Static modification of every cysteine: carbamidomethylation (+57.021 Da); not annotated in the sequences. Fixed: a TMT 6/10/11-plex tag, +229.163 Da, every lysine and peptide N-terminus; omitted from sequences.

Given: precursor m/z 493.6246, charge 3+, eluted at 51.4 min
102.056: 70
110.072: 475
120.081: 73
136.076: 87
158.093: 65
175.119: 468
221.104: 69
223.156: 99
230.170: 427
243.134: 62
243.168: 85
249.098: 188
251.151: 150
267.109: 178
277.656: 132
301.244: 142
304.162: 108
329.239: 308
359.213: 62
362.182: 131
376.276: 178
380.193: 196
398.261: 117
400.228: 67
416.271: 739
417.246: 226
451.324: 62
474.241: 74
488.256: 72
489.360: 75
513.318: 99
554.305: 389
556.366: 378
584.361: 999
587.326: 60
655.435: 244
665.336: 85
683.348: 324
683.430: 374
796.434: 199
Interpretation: VSPAVIEHLER
Estimated probability: 0.99
Next best: -
PTMs: only the fixed ones
Mass error: +4.3 ppm
Explained intensity: 88%
Bond coverage: 10 of 10
Source protein: Glutamyl-tRNA(Gln) amidotransferase subunit C, mitochondrial (Gatc, Q8CBY0)
Measured neutral mass: 1477.852 Da
Residues the ladder does not order: none
Identified fragments: [(102.06, "Imm-E"), (110.07, "Imm-H"), (158.09, "y1-NH3"), (175.12, "y1"), (223.16, "int HL-CO"), (230.17, "cleaved tag"), (243.13, "int IE"), (249.10, "int EH-H2O"), (251.15, "int HL"), (267.11, "int EH"), (277.66, "y4^2"), (301.24, "a1"), (304.16, "y2"), (329.24, "b1"), (362.18, "int IEH-H2O"), (380.19, "int IEH"), (398.26, "b2-H2O"), (416.27, "b2"), (417.25, "y3"), (513.32, "b3"), (554.31, "y4"), (556.37, "a4"), (584.36, "b4"), (655.44, "a5"), (665.34, "y5-H2O"), (683.35, "y5"), (683.43, "b5"), (796.43, "y6")]

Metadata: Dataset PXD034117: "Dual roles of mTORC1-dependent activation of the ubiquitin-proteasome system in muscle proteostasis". Species of origin: Mus musculus. Sample details: material: skeletal muscle. Proteolytic enzyme: trypsin. The instrument was Q Exactive HF.